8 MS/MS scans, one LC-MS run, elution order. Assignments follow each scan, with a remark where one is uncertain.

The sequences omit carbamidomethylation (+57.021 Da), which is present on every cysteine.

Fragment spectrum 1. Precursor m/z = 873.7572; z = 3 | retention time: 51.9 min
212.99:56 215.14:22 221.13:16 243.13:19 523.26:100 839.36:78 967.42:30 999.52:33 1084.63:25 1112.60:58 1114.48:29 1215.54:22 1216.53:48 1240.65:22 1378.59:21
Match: IETGTRVNAGLQYTFQSNDGGYAR isolated at M+1 (0.90)
Residues whose order the peaks leave open: I1-E2, T3-G10, S17-D19, G20-R24
Labelled peaks: 523.26 is y(5) | 839.36 is y(8) | 1112.60 is b(11) | 1216.53 is y(11) M+1 | 999.52 is b(10) | 967.42 is y(9) | 1114.48 is y(10) | 1215.54 is y(11) | 215.14 is a(2) | 1240.65 is b(12) | 1378.59 is y(12) | 243.13 is b(2)

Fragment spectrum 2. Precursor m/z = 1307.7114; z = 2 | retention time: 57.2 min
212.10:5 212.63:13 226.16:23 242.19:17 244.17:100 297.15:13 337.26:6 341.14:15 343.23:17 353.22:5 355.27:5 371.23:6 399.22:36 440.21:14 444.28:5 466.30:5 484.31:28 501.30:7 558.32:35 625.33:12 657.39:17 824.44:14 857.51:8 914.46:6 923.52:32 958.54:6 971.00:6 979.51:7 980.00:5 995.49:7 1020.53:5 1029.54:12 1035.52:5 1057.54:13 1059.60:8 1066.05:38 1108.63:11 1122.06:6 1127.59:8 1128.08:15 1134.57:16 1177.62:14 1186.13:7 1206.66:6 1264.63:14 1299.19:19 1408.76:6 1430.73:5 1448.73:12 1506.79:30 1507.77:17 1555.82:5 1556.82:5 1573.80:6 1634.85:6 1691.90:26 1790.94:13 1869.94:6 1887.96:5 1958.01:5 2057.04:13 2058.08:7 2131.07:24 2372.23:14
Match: no confident match

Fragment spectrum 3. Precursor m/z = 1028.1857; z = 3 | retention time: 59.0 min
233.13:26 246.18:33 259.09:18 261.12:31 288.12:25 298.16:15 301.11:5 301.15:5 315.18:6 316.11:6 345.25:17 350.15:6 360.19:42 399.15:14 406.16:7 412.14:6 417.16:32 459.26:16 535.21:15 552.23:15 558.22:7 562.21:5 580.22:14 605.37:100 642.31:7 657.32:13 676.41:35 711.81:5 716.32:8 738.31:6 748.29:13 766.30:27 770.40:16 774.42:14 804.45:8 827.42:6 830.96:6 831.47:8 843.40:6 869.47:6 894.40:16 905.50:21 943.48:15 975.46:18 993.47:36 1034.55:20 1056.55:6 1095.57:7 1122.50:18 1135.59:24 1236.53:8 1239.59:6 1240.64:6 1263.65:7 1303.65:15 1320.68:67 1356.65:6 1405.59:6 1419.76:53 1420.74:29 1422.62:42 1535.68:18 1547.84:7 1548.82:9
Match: no confident match

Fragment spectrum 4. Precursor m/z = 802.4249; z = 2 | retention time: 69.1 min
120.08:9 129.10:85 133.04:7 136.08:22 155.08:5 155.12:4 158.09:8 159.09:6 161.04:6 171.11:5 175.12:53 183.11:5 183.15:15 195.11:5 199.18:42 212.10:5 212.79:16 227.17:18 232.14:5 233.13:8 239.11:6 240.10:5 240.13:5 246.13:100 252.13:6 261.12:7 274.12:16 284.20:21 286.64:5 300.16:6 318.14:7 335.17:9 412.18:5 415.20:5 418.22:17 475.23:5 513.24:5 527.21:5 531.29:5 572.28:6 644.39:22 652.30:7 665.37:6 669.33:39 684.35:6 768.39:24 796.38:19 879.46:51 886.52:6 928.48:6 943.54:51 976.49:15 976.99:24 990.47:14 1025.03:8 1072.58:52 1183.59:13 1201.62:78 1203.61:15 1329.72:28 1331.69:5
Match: CLKEEGLELIGWR isolated at M+1 (0.99)
Residues whose order the peaks leave open: C1-L2, L7-E8, G11-W12
Labelled peaks: 246.13 is a(2) | 1201.62 is y(10) | 175.12 is y(1) | 1072.58 is y(9) | 943.54 is y(8) | 199.18 is internal LI-CO | 1329.72 is y(11) | 644.39 is y(5) | 284.20 is internal LIG | 227.17 is internal LI | 418.22 is y(3) | 274.12 is b(2) | 1183.59 is y(10)-H2O | 158.09 is y(1)-NH3 | 133.04 is a(1) | 300.16 is internal EGL | 886.52 is y(7) | 159.09 is Imm-W | 665.37 is y(11)^2+ | 171.11 is internal GL | 531.29 is y(4)

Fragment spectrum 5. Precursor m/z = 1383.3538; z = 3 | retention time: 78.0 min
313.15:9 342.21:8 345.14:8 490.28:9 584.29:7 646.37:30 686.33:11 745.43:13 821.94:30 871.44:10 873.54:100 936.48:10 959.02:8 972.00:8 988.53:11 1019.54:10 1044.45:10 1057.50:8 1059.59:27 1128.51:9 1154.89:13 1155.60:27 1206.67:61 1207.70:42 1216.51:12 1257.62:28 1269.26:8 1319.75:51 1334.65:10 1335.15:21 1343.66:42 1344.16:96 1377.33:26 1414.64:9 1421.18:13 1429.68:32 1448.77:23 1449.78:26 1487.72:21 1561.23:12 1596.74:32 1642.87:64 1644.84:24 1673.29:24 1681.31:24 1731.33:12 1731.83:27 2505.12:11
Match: VLETGADVGLAFDGDGDRCGVVANDGHEIFADKVGVMLAR isolated at M+2 (0.85)
Residues whose order the peaks leave open: V1-E3, T4-D7, G9-D13, G14-D15, G16-D17, R18-V22, N24-D25, G26-H27, A31-D32, G35-V36, M37-R40
Labelled peaks: 873.54 is y(8) | 1344.16 is y(25)^2+ M+1 | 1642.87 is y(15) | 1206.67 is y(11) | 1319.75 is y(12) | 1343.66 is y(25)^2+ | 1429.68 is y(27)^2+ | 821.94 is y(15)^2+ | 646.37 is y(6) | 1257.62 is y(23)^2+ | 1059.59 is y(10) | 1155.60 is b(12)-H2O | 1449.78 is y(13) M+1 | 1681.31 is y(32)^2+ | 1448.77 is y(13) | 1335.15 is y(25)-NH3^2+ | 745.43 is y(7) | 1421.18 is y(27)-NH3^2+ | 686.33 is b(7) | 1334.65 is y(25)-H2O^2+ | 936.48 is y(17)^2+ | 490.28 is y(4) | 972.00 is y(18)^2+ | 345.14 is internal TGAD | 342.21 is b(3)

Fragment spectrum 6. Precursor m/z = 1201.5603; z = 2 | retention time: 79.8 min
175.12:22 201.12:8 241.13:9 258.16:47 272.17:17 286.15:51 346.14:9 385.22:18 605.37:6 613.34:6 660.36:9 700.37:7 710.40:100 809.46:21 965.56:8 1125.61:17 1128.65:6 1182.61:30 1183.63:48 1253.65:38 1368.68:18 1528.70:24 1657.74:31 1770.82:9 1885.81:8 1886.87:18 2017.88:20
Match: WVVMDIECDAGCGVVPFKYR isolated at M+1 (0.99)
Residues whose order the peaks leave open: W1-V2, M4-D5, G13-V14, F17-Y19
Labelled peaks: 710.40 is y(5) | 286.15 is b(2) | 258.16 is a(2) | 1253.65 is y(11) | 1657.74 is y(14) | 1182.61 is y(10) | 1528.70 is y(13) | 175.12 is y(1) | 809.46 is y(6) | 1368.68 is y(12) | 385.22 is b(3) | 1125.61 is y(9) | 346.14 is internal VMD | 1770.82 is y(15) | 965.56 is y(8) | 613.34 is y(4)

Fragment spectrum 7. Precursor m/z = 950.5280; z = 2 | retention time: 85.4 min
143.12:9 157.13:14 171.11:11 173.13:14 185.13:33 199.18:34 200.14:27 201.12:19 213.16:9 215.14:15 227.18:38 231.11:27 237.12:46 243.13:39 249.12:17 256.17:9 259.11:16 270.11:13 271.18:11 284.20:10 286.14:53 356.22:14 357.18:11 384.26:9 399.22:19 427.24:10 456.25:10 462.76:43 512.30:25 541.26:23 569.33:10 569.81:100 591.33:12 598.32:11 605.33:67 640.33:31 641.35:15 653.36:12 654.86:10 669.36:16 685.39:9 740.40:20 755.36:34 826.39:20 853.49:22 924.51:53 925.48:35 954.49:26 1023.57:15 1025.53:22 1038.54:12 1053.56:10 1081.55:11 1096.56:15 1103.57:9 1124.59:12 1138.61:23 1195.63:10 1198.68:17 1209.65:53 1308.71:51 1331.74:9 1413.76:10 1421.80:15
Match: VAAK[+14.0157]PGDSLAVDAVILEFA (0.45) or VAAKPGD[+14.0157]SLAVDAVILEFA (0.05)
Positional isomers that this scan does not fully resolve.
Labelled peaks for the first candidate: 569.81 is b(12)^2+ | 605.33 is b(13)^2+ | 924.51 is b(10) | 1209.65 is b(13) | 286.14 is internal AVD | 1308.71 is b(14) | 237.12 is y(2) | 462.76 is b(10)^2+ | 243.13 is internal LE | 227.18 is internal IL | 199.18 is internal IL-CO | 185.13 is internal LA | 512.30 is b(11)^2+ | 541.26 is internal PGDSLA | 1138.61 is b(12) | 740.40 is b(8) | 399.22 is internal LAVD | 201.12 is internal SL | 1421.80 is b(15) | 215.14 is internal LE-CO | 356.22 is internal ILE | 157.13 is internal LA-CO | 173.13 is internal SL-CO | 270.11 is internal PGD | 653.36 is b(7) | 171.11 is b(2) | 357.18 is internal AVDA | 654.86 is b(14)^2+ | 427.24 is b(9)^2+ | 284.20 is internal LAV | 143.12 is a(2) | 384.26 is b(4) | 213.16 is internal VI

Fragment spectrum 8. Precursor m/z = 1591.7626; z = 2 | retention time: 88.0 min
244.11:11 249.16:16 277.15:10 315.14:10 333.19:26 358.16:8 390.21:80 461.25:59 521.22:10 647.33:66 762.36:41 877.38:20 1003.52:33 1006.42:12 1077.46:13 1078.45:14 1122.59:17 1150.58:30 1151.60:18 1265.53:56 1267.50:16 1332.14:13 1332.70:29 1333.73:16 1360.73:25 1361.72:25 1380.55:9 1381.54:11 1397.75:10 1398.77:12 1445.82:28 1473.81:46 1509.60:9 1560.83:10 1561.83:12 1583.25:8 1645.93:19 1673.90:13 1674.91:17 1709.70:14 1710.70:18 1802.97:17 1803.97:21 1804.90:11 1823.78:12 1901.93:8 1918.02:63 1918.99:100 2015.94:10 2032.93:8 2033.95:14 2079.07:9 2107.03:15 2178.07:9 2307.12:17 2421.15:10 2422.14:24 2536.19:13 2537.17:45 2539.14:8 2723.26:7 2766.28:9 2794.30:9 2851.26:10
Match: none found

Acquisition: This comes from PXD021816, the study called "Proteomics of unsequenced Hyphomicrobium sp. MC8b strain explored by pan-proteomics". organism=Hyphomicrobium sp. MC8b. Cell pellets lysed in LDS buffer with bead beating; short SDS-PAGE, single gel band in-gel trypsin digestion; nanoLC C18 90-min gradient on Q Exactive HF, Top20 data-dependent HCD, label-free quantification. Conditions of this sample: strain: MC8b; material: cells; medium: mineral minimal medium; time: exponential phase; genome: PRJEB40967. enzyme=trypsin. Spectra were acquired on Q Exactive HF.